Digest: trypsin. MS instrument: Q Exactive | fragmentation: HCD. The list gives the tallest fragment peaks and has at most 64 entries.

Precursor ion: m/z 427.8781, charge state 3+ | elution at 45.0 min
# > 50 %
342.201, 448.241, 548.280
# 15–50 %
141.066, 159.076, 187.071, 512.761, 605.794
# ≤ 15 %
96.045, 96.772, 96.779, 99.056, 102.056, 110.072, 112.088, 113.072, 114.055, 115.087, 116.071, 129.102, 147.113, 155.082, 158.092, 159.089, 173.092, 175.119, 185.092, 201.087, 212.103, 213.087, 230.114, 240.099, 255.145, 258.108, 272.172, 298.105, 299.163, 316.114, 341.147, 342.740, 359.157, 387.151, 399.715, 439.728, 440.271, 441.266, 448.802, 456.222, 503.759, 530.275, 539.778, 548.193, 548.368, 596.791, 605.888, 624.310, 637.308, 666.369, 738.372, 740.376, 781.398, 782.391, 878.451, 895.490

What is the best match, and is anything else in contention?
ADAEPDSRPAPR
Assignment confidence: secure, 99%
Runners-up: -

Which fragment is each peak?
ion	m/z
y6++	342.201
y8++	448.241
y10++	548.280
b2+	187.071
y11++	605.794
a2+	159.076
y9++	512.761
b3+	258.108
y1+	175.119
y8-NH3++	439.728
internal-AE	201.087
internal-AE-CO	173.092
y7++	399.715
y2-NH3+	255.145
imm E	102.056
y8-NH3+	878.451
y9-H2O++	503.759
y7-NH3+	781.398
a3+	230.114
imm R-NH3	112.088
internal-DAE	316.114
internal-DAE-H2O	298.105
y11-H2O++	596.791
internal-PD	213.087
b3-H2O+	240.099
y6-NH3+	666.369
a4+	359.157
b4+	387.151
y2+	272.172
internal-PD-CO	185.092
internal-PDSR	456.222
y1-NH3+	158.092
internal-PDSRPA	624.310
y7-NH3+ 13C	782.391

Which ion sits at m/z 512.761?
m/z 512.761 is due to y9++, that is, the last 9 residues (EPDSRPAPR), charge 2+.

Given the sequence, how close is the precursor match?
The m/z calculates to 427.8776, so the error is +1.2 ppm.